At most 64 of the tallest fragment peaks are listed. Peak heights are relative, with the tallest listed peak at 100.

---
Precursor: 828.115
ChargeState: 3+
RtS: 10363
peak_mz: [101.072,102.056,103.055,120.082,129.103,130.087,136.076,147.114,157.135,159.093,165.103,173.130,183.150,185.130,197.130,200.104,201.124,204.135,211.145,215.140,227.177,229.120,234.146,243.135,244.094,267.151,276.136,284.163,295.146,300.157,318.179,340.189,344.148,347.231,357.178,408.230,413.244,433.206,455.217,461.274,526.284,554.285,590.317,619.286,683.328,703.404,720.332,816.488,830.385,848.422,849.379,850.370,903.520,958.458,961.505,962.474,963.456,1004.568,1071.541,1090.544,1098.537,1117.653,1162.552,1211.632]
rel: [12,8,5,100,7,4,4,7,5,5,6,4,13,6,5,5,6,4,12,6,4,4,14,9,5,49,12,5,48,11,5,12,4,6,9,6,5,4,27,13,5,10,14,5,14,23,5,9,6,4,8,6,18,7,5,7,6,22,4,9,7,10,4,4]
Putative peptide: FFLPLEDVEFQLTSILENLSK, confident, 99%
PTMs: none | Formula: C117H180N24O35 | Protein match: Protein transport protein SEC23 (SEC23, Q5A455) | Residues: 228-248 | Order taken from the database: P4-V8, F10-Q11
Marked peaks:
| m/z | ion |
|---|---|
| 147.114 | y(1) |
| 234.146 | y(2) |
| 347.231 | y(3) |
| 461.274 | y(4) |
| 590.317 | y(5) |
| 703.404 | y(6) |
| 816.488 | y(7) |
| 903.520 | y(8) |
| 1004.568 | y(9) |
| 1117.653 | y(10) |
| 295.146 | b(2) |
| 408.230 | b(3) |
| 961.505 | b(8) |
| 1090.544 | b(9) |
| 129.103 | y(1)-H2O |
| 130.087 | y(1)-NH3 |
| 267.151 | a(2) |
| 173.130 | int SI-CO |
| 183.150 | int LP-CO |
| 197.130 | int LT-H2O |
| 201.124 | int SI |
| 211.145 | int LP |
| 215.140 | int LT |
| 227.177 | int IL |
| 229.120 | int VE |
| 243.135 | int LE |
| 244.094 | int EN |
| 276.136 | int FQ |
| 340.189 | int PLE |
| 344.148 | int EDV |
| 357.178 | int LEN |
| 455.217 | int PLED |
| 554.285 | int PLEDV |
| 683.328 | int PLEDVE |
| 101.072 | immonium Q |
| 102.056 | immonium E |
| 120.082 | immonium F |
Looks chimeric with: LADLIEENAELLAQIETWDNGK (3+), giving b(2) 185.130, y(2) 204.135, b(3) 300.157, y(3) 318.179, b(4) 413.244, y(4) 433.206, y(5) 619.286, y(6) 720.332, y(7) 849.379, b(10) 1098.537

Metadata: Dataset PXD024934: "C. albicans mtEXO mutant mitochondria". The sample was sourced from Candida albicans. The protease used was trypsin. Spectra were acquired by HCD fragmentation; the instrument was LTQ Orbitrap Elite.